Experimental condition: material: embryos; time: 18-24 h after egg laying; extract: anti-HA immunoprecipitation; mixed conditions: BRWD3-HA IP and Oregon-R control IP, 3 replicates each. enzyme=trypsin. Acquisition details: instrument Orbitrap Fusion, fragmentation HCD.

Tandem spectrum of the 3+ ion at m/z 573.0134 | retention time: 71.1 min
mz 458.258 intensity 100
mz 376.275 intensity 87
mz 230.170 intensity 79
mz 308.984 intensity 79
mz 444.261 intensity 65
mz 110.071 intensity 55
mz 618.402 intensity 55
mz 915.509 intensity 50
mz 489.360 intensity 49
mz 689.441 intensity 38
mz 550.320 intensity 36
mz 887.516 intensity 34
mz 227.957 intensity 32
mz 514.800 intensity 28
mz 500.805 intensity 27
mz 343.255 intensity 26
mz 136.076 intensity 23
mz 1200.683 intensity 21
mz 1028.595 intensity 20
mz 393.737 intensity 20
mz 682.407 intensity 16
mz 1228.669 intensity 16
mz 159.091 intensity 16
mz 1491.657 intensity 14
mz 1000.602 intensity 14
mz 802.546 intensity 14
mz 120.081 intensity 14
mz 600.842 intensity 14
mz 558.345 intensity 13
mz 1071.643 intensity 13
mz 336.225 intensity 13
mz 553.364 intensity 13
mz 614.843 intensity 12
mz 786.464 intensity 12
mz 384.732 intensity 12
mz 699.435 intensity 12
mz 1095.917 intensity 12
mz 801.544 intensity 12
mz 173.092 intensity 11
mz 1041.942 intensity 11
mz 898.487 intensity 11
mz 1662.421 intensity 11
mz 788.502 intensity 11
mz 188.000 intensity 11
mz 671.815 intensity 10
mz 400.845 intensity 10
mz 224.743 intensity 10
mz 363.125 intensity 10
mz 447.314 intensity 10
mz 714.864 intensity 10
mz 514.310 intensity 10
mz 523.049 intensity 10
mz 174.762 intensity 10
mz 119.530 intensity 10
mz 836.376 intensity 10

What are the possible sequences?
[+229.1629]-RALESQ[+0.9840]LAELK[+229.1629]
ID confidence: 99%

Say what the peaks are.
b6^2+ 458.26, y1 376.28, intact tag 230.17, y3 618.40, b6 915.51, y2 489.36, y4 689.44, b8^2+ 550.32, a6 887.52, b7^2+ 514.80, a9 1200.68, b7 1028.60, b5^2+ 393.74, b4-NH3 682.41, b9 1228.67, a7 1000.60, b3-NH3 553.36, b9^2+ 614.84, b5 786.46, b5-H2O^2+ 384.73, b4 699.44, b6-NH3 898.49

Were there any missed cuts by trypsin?
1 found, after R1.